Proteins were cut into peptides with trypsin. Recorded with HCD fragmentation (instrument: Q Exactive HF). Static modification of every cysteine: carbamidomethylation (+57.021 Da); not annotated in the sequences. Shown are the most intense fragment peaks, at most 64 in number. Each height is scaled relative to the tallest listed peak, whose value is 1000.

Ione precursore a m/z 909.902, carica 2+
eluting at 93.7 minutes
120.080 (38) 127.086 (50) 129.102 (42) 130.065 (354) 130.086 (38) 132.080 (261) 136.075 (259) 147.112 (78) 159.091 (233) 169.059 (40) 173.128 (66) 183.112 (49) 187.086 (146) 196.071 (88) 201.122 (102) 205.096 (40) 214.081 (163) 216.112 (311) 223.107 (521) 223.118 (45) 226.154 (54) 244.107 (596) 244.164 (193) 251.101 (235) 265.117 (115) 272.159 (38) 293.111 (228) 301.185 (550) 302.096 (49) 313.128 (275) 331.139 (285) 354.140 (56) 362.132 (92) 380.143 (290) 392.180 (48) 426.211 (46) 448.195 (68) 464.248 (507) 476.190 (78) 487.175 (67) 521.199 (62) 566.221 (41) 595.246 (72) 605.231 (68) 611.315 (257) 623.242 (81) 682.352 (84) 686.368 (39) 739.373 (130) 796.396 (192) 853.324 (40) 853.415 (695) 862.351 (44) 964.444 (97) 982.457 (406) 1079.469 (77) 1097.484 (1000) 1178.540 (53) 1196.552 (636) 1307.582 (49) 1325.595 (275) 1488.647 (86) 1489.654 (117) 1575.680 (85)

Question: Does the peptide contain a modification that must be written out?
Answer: Negative.

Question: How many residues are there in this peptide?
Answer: Its length is 17 residues.

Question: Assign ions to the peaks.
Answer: y1 (147.112); y2 (244.164); y3 (301.185); y4 (464.248); y5 (611.315); y6 (682.352); y7 (739.373); y8 (796.396); y9 (853.415); y10 (982.457); y11 (1097.484); y12 (1196.552); y13 (1325.595); y14 (1488.647); y15 (1575.680); b2 (244.107); b3 (331.139); b5 (623.242); y1-18 (129.102); y1-17 (130.086); y2-18 (226.154); y10-18 (964.444); y11-18 (1079.469); y12-18 (1178.540); y13-18 (1307.582); b3-18 (313.128); b4-18 (476.190); b5-18 (605.231); a2 (216.112); a5 (595.246); internal SY-28 (223.107); internal SY (251.101); internal YE-28 (265.117); internal YE (293.111); internal DEG (302.096); internal SYE-18 (362.132); internal SYE (380.143); internal YEV (392.180); internal WSYE (566.221); immonium F (120.080); immonium Y (136.075); immonium W (159.091); y14 13C (1489.654)

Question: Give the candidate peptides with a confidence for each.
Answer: GWSYEVDEGGGAFYGPK (99%)

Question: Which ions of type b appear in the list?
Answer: b2, b3 and b5.

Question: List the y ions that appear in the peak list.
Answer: y1, y2, y3, y4, y5, y6, y7, y8, y9, y10, y11, y12, y13, y14 and y15.

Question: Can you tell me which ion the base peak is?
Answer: Ion y11 is the peak at m/z 1097.484: the last 11 residues (DEGGGAFYGPK), charge 1+.